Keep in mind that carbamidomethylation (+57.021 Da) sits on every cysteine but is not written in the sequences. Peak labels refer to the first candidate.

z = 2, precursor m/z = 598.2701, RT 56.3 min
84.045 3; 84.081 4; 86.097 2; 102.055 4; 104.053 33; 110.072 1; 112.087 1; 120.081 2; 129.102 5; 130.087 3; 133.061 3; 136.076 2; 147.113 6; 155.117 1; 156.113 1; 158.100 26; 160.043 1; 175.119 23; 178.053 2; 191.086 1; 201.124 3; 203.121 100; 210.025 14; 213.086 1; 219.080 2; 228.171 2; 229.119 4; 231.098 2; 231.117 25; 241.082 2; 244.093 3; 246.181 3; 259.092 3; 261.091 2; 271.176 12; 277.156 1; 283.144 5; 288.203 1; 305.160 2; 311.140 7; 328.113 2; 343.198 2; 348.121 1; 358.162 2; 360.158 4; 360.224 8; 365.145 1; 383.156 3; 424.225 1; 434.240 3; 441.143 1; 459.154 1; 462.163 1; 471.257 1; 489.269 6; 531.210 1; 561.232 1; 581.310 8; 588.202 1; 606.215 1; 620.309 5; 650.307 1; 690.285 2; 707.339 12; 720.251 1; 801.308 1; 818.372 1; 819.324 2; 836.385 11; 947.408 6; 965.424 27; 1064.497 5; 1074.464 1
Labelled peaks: 147.113 = y1 +K; 246.181 = y2 +V; 360.224 = y3 +N; 489.269 = y4 +E; 620.309 = y5 +M; 707.339 = y6 +S; 836.385 = y7 +E; 965.424 = y8 +E; 1064.497 = y9 +V; 231.117 = b2 +MV; 360.158 = b3 +E; 129.102 = y1-H2O; 130.087 = y1-NH3; 228.171 = y2-H2O; 343.198 = y3-NH3; 471.257 = y4-H2O; 818.372 = y7-H2O; 947.408 = y8-H2O; 203.121 = a2; 191.086 = SM-CO internal; 201.124 = VE-CO internal; 219.080 = SM internal; 229.119 = VE internal; 231.098 = EE-CO internal; 241.082 = EE-H2O internal; 244.093 = EN internal; 259.092 = EE internal; 261.091 = ME internal; 348.121 = ESM internal; 358.162 = VEE internal; 462.163 = SMEN internal; 84.045 = Imm-E-H2O; 84.081 = Imm-K-NH3; 102.055 = Imm-E; 104.053 = Imm-M
Peptide call: MVEESMENVK [very strong, 99%]
Mods: none | Formula: C48H82N12O19S2 | Monoisotopic mass: 1194.5261 Da | Error: -0.3 ppm | Intensity explained: 68% | Backbone bonds with an ion: 9 of 9 | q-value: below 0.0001 | Taxon: Leishmania tarentolae | Measured neutral mass: 1194.526 Da | Stretches of unproven order: none

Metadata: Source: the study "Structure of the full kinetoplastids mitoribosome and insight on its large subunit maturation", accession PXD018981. Species listed for the study: Leishmania tarentolae and Trypanosoma cruzi cruzi. Protease used: trypsin. Measurements were performed with Q Exactive as the instrument.